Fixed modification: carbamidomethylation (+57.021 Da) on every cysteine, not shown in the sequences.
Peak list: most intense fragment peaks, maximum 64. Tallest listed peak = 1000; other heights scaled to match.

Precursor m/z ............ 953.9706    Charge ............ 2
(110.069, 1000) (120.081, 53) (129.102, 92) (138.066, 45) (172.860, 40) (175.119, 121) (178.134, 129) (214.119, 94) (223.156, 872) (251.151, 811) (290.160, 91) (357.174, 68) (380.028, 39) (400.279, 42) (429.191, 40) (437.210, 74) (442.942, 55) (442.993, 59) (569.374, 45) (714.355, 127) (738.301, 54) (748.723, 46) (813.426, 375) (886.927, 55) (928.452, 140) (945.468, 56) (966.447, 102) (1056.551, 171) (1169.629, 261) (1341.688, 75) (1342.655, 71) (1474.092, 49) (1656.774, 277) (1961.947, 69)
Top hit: HLGEEGDIKDVATGYFR, probability 99%
Monoisotopic mass: 1905.9221 Da
Share of listed intensity explained: 80%
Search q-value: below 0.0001
Protein: Large ribosomal subunit protein bL9 (rplI, A0A0B7GV99)
Observed mass: 1905.927 Da
Peak assignments:
110.069: Imm-H
223.156: a2
251.151: b2
813.426: y7
1656.774: y15
1169.629: y10
1056.551: y9
928.452: y8
714.355: y6
175.119: y1
290.160: b3-H2O
1341.688: y12
437.210: b4
945.468: precursor-NH3++
738.301: b7
120.081: Imm-F

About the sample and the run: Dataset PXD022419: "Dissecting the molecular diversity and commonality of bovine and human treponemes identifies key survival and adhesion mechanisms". Sample details: material: cell pellet. The digesting enzyme was trypsin. Run on Q Exactive.